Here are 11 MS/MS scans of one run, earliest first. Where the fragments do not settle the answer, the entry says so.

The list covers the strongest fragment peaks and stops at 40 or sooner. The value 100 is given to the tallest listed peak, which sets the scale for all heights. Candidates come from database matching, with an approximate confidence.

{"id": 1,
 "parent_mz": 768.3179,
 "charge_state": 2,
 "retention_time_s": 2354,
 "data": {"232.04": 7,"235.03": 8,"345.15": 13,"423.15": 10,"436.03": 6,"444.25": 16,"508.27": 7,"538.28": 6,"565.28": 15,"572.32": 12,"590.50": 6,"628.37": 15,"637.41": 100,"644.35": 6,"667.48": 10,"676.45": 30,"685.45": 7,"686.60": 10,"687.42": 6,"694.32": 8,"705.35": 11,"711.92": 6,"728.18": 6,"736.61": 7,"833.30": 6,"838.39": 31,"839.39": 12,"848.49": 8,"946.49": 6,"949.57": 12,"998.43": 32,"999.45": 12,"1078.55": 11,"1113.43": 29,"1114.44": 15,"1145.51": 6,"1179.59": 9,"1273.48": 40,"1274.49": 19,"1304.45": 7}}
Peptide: YVC[+57.0215]DC[+57.0215]SGT[+27.9949]GYLGR (moderate, 65%); YVC[+57.0215]DC[+57.0215]S[+27.9949]GTGYLGR (very weak, 25%)
These differ only in where the modification sits.
Marked peaks (first sequence): 232.04 is y2 | 345.15 is y3 | 508.27 is y4 | 565.28 is y5 | 694.32 is y6 | 838.39 is y8 | 998.43 is y9 | 1113.43 is y10 | 1273.48 is y11 | 637.41 is y11++ | 423.15 is b3 | 538.28 is b4 | 1304.45 is b11 | 628.37 is y11-H2O++ | 235.03 is a2 | 839.39 is y8 M+1 | 999.45 is y9 M+1 | 1114.44 is y10 M+1 | 1274.49 is y11 M+1

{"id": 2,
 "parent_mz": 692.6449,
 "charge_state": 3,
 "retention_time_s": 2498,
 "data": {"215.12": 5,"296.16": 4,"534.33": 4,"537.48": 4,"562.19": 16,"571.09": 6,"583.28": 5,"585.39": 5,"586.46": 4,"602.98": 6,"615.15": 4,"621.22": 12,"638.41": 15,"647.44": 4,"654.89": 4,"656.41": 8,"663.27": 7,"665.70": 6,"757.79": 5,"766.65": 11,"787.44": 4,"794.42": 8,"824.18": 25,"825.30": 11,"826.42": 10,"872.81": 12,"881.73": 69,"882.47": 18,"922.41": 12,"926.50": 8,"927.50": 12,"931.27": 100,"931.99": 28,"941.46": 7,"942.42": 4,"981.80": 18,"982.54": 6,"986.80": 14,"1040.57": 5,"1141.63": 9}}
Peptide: LTVDDQQ[+0.9840]AMTGQMAGDHTR (weak, 45%); LTVDDQ[+0.9840]QAMTGQMAGDHTR (weak, 40%); LTVDDQQAMTGQ[+0.9840]MAGDHTR (very weak, 10%)
These differ only in where the modification sits.
Marked peaks (first sequence): 585.39 is y5 | 656.41 is y6 | 787.44 is y7 | 537.48 is y10++ | 602.98 is y11++ | 638.41 is y12++ | 881.73 is y16++ | 931.27 is y17++ | 621.22 is y17+++ | 981.80 is y18++ | 215.12 is b2 | 757.79 is y14-H2O++ | 872.81 is y16-H2O++ | 922.41 is y17-H2O++ | 296.16 is b3-H2O

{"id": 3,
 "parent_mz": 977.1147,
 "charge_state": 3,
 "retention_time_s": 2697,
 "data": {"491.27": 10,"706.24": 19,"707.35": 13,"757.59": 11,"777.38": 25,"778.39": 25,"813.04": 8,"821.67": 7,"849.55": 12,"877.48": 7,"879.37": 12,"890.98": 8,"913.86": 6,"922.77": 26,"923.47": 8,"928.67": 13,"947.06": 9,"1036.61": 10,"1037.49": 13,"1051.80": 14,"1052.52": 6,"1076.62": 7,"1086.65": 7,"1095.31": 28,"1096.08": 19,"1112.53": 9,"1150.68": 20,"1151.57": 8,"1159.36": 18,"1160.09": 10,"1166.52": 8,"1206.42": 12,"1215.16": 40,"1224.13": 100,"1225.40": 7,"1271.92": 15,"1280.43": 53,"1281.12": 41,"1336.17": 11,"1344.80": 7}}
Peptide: GALQIEQSEESDQGKYEC[+57.0215]VATN[+0.9840]SAGTR (strong, 90%)
Marked peaks: 491.27 is y5 | 778.39 is y8 | 877.48 is y9 | 1037.49 is y10 | 1166.52 is y11 | 879.37 is y16++ | 922.77 is y17++ | 1051.80 is y19++ | 1095.31 is y20++ | 1159.36 is y21++ | 1224.13 is y22++ | 1280.43 is y23++ | 1344.80 is y24++ | 947.06 is b17++ | 1076.62 is b19++ | 813.04 is y15-H2O++ | 913.86 is y17-H2O++ | 1086.65 is y20-H2O++ | 1150.68 is y21-H2O++ | 1215.16 is y22-H2O++

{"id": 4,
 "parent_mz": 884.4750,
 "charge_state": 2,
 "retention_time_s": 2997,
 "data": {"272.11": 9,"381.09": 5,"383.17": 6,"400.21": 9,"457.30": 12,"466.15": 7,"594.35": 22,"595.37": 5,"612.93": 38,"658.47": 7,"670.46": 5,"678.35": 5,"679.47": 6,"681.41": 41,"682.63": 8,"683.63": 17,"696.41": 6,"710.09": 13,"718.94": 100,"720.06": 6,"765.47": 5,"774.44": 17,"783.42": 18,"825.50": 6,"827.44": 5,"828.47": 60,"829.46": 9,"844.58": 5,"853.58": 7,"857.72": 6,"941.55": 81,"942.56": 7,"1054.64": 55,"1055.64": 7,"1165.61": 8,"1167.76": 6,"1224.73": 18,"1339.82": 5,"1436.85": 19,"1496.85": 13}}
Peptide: TTEPN[+0.9840]GLILFSHGKPR (very strong, 99%)
Marked peaks: 272.11 is y2 | 400.21 is y3 | 457.30 is y4 | 594.35 is y5 | 681.41 is y6 | 828.47 is y7 | 941.55 is y8 | 1054.64 is y9 | 1167.76 is y10 | 1224.73 is y11 | 612.93 is y11++ | 1339.82 is y12 | 670.46 is y12++ | 1436.85 is y13 | 718.94 is y13++ | 783.42 is y14++ | 827.44 is b8 | 1496.85 is b14 | 383.17 is y3-NH3 | 710.09 is y13-H2O++ | 774.44 is y14-H2O++ | 696.41 is b7-H2O | 595.37 is y5 M+1 | 829.46 is y7 M+1 | 942.56 is y8 M+1 | 1055.64 is y9 M+1

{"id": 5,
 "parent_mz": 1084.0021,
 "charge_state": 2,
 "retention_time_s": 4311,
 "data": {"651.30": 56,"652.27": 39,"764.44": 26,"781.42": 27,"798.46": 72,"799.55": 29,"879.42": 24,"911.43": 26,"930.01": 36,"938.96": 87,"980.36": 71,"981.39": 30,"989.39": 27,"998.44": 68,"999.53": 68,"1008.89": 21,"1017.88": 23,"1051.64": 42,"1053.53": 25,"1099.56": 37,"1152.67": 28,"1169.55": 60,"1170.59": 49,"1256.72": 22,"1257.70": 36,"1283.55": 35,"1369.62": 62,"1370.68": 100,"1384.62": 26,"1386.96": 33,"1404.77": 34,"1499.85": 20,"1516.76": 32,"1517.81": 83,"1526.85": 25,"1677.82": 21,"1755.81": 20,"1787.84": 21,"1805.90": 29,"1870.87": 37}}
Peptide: TPVDQTGVSGGVASFIC[+57.0215]QATGD (strong, 90%)
Marked peaks: 651.30 is y6 | 764.44 is y7 | 911.43 is y8 | 998.44 is y9 | 1369.62 is y14 | 798.46 is b8 | 999.53 is b11 | 1169.55 is b13 | 1256.72 is b14 | 1516.76 is b16 | 781.42 is b8-NH3 | 1152.67 is b13-NH3 | 1499.85 is b16-NH3 | 1787.84 is b18-NH3 | 799.55 is b8 M+1 | 1170.59 is b13 M+1

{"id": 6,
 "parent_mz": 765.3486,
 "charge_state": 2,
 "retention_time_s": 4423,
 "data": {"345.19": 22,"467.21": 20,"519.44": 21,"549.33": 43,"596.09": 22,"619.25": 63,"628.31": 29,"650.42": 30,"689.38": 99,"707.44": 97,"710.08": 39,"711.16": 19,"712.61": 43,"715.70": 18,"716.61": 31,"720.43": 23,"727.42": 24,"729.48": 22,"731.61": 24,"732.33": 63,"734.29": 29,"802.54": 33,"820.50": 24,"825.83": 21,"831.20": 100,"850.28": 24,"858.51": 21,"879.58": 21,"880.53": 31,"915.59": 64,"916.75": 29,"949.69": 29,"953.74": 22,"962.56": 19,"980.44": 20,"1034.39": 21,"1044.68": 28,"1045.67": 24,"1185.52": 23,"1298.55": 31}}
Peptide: [+27.9949]-FVC[+57.0215]DC[+57.0215]IGTGFLGR (strong, 90%)
Marked peaks: 345.19 is y3 | 549.33 is y5 | 650.42 is y6 | 707.44 is y7 | 820.50 is y8 | 980.44 is y9 | 628.31 is y11++ | 710.08 is b5 | 1185.52 is b10 | 1298.55 is b11 | 962.56 is y9-H2O | 711.16 is b5 M+1

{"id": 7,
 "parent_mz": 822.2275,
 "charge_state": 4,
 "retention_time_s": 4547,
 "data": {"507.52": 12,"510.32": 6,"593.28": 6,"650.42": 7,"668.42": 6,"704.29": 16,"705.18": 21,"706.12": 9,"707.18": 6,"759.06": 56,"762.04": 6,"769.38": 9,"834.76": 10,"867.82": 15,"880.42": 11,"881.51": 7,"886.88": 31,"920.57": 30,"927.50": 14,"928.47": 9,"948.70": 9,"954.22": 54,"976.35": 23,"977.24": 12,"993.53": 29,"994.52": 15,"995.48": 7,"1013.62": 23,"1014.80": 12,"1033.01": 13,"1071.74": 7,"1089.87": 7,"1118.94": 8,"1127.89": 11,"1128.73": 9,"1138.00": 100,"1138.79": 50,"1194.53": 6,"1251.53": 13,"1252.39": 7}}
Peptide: QPSITTGVNIPIITELAKPGKLPLVSVNQEK with an M+1 precursor (strong, 85%)
Marked peaks: 704.29 is y6 | 1013.62 is y9 | 507.52 is y9++ | 705.18 is y13++ | 976.35 is y18++ | 1033.01 is y19++ | 1138.00 is y21++ | 759.06 is y21+++ | 1194.53 is y22++ | 1251.53 is y23++ | 834.76 is y23+++ | 867.82 is y24+++ | 886.88 is y25+++ | 920.57 is y26+++ | 954.22 is y27+++ | 510.32 is b5-NH3 | 668.42 is b7-NH3 | 880.42 is b9-H2O | 993.53 is b10-H2O | 1127.89 is b22-H2O++ | 994.52 is b10-H2O M+1 | 1014.80 is y9 M+1

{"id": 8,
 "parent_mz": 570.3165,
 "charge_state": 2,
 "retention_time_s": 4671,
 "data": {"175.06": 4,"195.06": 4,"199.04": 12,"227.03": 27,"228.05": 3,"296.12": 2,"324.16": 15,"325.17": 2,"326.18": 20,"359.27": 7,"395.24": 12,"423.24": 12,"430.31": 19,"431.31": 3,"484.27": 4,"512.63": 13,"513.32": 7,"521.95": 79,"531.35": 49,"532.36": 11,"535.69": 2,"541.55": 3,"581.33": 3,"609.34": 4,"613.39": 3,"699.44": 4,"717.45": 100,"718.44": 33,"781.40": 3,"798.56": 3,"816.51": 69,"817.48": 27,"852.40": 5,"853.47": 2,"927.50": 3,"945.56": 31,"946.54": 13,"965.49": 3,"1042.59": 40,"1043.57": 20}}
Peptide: PPEVWTAALR (very strong, 99%)
Marked peaks: 175.06 is y1 | 359.27 is y3 | 430.31 is y4 | 531.35 is y5 | 717.45 is y6 | 816.51 is y7 | 945.56 is y8 | 1042.59 is y9 | 521.95 is y9++ | 195.06 is b2 | 324.16 is b3 | 423.24 is b4 | 609.34 is b5 | 781.40 is b7 | 852.40 is b8 | 965.49 is b9 | 513.32 is y5-H2O | 699.44 is y6-H2O | 798.56 is y7-H2O | 927.50 is y8-H2O | 296.12 is a3 | 395.24 is a4 | 581.33 is a5 | 431.31 is y4 M+1 | 532.36 is y5 M+1 | 718.44 is y6 M+1 | 817.48 is y7 M+1 | 853.47 is b8 M+1 | 946.54 is y8 M+1 | 1043.57 is y9 M+1

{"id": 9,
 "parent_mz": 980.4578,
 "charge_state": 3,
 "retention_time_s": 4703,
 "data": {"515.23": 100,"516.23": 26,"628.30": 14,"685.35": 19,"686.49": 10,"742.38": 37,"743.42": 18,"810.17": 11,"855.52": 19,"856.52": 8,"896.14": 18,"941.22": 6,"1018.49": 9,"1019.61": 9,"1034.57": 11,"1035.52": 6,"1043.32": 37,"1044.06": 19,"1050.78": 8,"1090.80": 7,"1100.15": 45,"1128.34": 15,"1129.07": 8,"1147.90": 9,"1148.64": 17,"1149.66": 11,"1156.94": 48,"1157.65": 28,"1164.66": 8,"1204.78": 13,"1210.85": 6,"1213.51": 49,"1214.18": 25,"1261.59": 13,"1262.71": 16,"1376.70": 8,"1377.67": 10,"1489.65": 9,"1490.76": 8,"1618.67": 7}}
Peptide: [+27.9949]-TPFTASGESEILDLEGDMYLGGLPENR (very weak, 30%); TPFTASGES[+27.9949]EILDLEGDMYLGGLPENR (very weak, 20%); TPFTAS[+27.9949]GESEILDLEGDMYLGGLPENR (very weak, 20%); T[+27.9949]PFTASGESEILDLEGDMYLGGLPENR (very weak, 10%)
These differ only in where the modification sits.
Marked peaks (first sequence): 515.23 is y4 | 628.30 is y5 | 685.35 is y6 | 742.38 is y7 | 855.52 is y8 | 1018.49 is y9 | 1148.64 is b11 | 1376.70 is b13 | 1489.65 is b14 | 1618.67 is b15 | 810.17 is b15++ | 896.14 is b17++ | 1043.32 is b19++ | 1128.34 is b21++ | 1156.94 is b22++ | 1213.51 is b23++ | 1261.59 is b12 or b24++ | 516.23 is y4 M+1 | 686.49 is y6 M+1 | 743.42 is y7 M+1 | 856.52 is y8 M+1 | 1490.76 is b14 M+1

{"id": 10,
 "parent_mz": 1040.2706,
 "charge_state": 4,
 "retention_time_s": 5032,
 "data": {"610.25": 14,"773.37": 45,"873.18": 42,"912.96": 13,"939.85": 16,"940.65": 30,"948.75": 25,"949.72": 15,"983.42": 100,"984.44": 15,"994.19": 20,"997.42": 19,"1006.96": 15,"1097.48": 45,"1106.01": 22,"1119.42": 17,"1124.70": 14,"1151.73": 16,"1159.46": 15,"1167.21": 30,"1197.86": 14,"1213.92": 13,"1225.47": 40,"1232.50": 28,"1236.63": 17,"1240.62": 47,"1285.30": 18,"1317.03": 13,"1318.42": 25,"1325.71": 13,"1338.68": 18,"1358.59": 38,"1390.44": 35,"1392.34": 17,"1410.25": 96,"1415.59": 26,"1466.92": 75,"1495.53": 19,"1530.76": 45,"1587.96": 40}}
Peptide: LLSLHGNDVSTLQEGIFADVTSLSHLAIGANPLYC[+57.0215]DC[+57.0215]R with an M+1 precursor (strong, 90%)
Marked peaks: 610.25 is y4 | 773.37 is y5 | 983.42 is y7 | 1097.48 is y8 | 1225.47 is y10 | 1338.68 is y11 | 1167.21 is y21++ | 1240.62 is y22++ | 1325.71 is y24++ | 1390.44 is y25++ | 912.96 is b17++ | 948.75 is b18++ | 1106.01 is b21++ | 1318.42 is b25++ | 1410.25 is b27++ | 940.65 is b27+++ | 1466.92 is b28++ | 1495.53 is b29++ | 1530.76 is b30++ | 1587.96 is b31++ | 984.44 is y7 M+1

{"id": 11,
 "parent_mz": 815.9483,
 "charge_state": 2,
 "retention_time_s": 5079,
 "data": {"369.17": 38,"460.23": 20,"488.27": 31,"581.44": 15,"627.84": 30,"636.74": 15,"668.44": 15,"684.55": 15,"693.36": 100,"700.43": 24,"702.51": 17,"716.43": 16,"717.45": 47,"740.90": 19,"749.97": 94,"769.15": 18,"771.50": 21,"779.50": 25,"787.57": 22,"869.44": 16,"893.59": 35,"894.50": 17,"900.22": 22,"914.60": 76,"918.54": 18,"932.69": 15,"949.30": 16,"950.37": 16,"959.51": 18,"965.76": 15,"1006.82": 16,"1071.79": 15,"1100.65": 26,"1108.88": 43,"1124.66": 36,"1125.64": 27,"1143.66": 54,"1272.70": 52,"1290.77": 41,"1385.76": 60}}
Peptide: AGLVFPTEVWTALLN (strong, 90%)
Marked peaks: 717.45 is y6 | 1143.66 is y10 | 1290.77 is y11 | 488.27 is b5 | 914.60 is b9 | 1100.65 is b10 | 1272.70 is b12 | 1385.76 is b13 | 700.43 is y6-NH3 | 668.44 is b7-H2O

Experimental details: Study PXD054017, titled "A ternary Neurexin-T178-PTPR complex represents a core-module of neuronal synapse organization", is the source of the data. The study's record names Mus musculus and Rattus norvegicus. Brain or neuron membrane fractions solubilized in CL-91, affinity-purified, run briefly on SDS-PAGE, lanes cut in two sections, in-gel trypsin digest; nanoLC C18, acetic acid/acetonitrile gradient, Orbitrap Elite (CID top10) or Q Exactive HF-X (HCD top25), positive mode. Sample details: material: brain membrane fraction; treatment: affinity purification with anti-NRX1-3; method: Orbitrap Elite, CID top10. Digest: trypsin. Dissociation method: CID. The fragment scans are low resolution (about ±0.5 m/z).